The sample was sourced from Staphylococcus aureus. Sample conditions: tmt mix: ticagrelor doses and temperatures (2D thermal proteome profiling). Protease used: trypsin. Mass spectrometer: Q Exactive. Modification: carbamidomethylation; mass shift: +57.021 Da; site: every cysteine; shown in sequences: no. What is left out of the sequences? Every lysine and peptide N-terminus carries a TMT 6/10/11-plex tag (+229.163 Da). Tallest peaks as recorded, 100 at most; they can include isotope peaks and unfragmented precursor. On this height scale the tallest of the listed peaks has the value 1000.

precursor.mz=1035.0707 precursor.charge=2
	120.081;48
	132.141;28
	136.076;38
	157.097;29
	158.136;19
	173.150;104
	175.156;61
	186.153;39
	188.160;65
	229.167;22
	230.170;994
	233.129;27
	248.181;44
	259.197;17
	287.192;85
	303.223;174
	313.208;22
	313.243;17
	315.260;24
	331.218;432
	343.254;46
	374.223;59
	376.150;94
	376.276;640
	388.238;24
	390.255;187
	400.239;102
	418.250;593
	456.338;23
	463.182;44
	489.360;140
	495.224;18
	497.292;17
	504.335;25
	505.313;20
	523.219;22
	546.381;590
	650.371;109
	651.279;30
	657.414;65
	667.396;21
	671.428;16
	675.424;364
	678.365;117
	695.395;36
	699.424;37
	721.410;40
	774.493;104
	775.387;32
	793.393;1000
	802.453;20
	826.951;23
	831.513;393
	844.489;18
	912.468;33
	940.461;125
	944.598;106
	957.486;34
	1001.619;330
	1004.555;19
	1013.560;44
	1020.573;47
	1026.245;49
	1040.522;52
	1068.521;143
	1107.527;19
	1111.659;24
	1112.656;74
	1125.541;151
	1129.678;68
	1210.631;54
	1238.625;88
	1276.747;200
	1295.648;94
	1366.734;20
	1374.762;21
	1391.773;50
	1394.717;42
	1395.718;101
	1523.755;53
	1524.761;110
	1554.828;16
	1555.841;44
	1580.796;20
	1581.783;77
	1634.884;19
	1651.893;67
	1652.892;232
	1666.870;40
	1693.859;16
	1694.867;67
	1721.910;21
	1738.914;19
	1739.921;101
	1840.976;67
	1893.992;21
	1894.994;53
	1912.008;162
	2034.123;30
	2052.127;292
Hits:
- TSPYDFQGLGVEGLK (99%)
Chemical formula: C89[13C]8H151N19[15N]2O28 | Calculated monoisotopic mass: 2068.1247 Da | Intensity explained: 75% | Bond coverage: 14 of 14 | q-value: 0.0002 | Neutral mass: 2068.127 Da | Order taken from the database: none
Peaks accounted for: y1 (376.276); y2 (489.360); y3 (546.381); y4 (675.424); y5 (774.493); y6 (831.513); y7 (944.598); y8 (1001.619); y9 (1129.678); y10 (1276.747); y11 (1391.773); y12 (1554.828); y13 (1651.893); y14 (1738.914); b1 (331.218); b2 (418.250); b4 (678.365); b5 (793.393); b6 (940.461); b7 (1068.521); b8 (1125.541); b9 (1238.625); b10 (1295.648); b11 (1394.717); b12 (1523.755); b14 (1693.859); y4-H2O (657.414); y9-H2O (1111.659); y9-NH3 (1112.656); b2-H2O (400.239); b3-H2O (497.292); b5-H2O (775.387); b8-H2O (1107.527); a1 (303.223); a2 (390.255); a4 (650.371); a6 (912.468); a7 (1040.522); a9 (1210.631); internal GV (157.097); internal PYD (376.150); internal SPYD (463.182); internal PYDF (523.219); internal PYDFQ (651.279); imm F (120.081); imm Y (136.076); whole tag (230.170)